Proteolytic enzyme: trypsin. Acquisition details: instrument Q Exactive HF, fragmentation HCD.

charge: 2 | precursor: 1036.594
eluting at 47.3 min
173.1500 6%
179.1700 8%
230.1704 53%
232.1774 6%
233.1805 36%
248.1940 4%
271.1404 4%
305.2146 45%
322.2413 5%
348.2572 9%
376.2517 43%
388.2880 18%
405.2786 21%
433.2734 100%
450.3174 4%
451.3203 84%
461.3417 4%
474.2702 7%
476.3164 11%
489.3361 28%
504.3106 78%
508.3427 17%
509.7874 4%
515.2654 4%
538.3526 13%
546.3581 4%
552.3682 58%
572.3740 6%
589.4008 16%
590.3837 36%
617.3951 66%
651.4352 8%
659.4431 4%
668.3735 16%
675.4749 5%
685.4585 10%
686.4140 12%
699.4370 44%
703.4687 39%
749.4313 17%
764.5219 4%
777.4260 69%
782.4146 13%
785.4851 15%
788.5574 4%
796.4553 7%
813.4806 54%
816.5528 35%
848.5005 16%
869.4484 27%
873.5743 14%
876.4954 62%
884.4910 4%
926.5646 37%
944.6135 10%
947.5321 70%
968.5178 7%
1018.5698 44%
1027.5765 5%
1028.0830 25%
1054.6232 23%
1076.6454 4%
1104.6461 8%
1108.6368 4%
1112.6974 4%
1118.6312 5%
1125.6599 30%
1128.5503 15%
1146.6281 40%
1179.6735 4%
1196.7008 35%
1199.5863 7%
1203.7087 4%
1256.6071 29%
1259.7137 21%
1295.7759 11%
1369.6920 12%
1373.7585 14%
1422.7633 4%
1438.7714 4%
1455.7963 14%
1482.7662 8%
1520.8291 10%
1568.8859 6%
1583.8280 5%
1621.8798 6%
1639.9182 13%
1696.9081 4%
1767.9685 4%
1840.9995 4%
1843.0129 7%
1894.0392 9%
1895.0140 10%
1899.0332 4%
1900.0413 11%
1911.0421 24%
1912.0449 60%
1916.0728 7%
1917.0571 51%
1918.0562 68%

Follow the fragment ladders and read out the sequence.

Neutral mass 2071.173 Da (precursor m/z 1036.594, 2+).

Stepping through the y ions from the C-terminus, beginning from water plus a proton (19.018):
y1 451.3203: +432.3025 = K(+304.21)
y2 552.3682: +101.0479 = T
y3 699.4370: +147.0688 = F
y4 813.4806: +114.0436 = N
y5 926.5646: +113.0840 = L/I
y6 1054.6232: +128.0586 = Q
y7 1125.6599: +71.0367 = A
y8 1196.7008: +71.0409 = A
y9 1295.7759: +99.0751 = V
y10 1455.7963: +160.0204 = C(+57.02)
y11 1568.8859: +113.0896 = L/I
y12 1639.9182: +71.0323 = A
Subtract the last y ion from the whole peptide (MH+): 432.26 = Q with the terminal +304.21

b series read N-terminus first; origin at a proton (1.007):
b1 433.2734: +432.2661 = Q with the terminal +304.21
b2 504.3106: +71.0372 = A
b3 617.3951: +113.0845 = L/I
b4 777.4260: +160.0309 = C(+57.02)
b5 876.4954: +99.0694 = V
b6 947.5321: +71.0367 = A
b7 1018.5698: +71.0377 = A
b8 1146.6281: +128.0583 = Q
b9 1259.7137: +113.0856 = L/I
b10 1373.7585: +114.0448 = N
b11 1520.8291: +147.0706 = F
b12 1621.8798: +101.0507 = T
Interval from the last b ion to the full peptide (MH+ less H2O): 432.29 = K(+304.21)

(+304.21)-QALC(+57.02)VAAQLNFTK(+304.21) is the matched peptide, and its calculated mass is 2071.175 Da. The mass differences alone cannot distinguish L from I.

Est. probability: 0.99
Fragment ions:
* 271.1404 = internal-AAQ
* 305.2146 = tag ion
* 405.2786 = a1
* 433.2734 = b1
* 451.3203 = y1
* 476.3164 = a2
* 504.3106 = b2
* 552.3682 = y2
* 589.4008 = a3
* 617.3951 = b3
* 699.4370 = y3
* 749.4313 = a4
* 777.4260 = b4
* 796.4553 = y4-NH3
* 813.4806 = y4
* 848.5005 = a5
* 876.4954 = b5
* 926.5646 = y5
* 947.5321 = b6
* 1018.5698 = b7
* 1028.0830 = prec-NH3 2+
* 1054.6232 = y6
* 1108.6368 = y7-NH3
* 1118.6312 = a8
* 1125.6599 = y7
* 1146.6281 = b8
* 1179.6735 = y8-NH3
* 1196.7008 = y8
* 1259.7137 = b9
* 1295.7759 = y9
* 1373.7585 = b10
* 1438.7714 = y10-NH3
* 1455.7963 = y10
* 1520.8291 = b11
* 1568.8859 = y11
* 1621.8798 = b12
* 1639.9182 = y12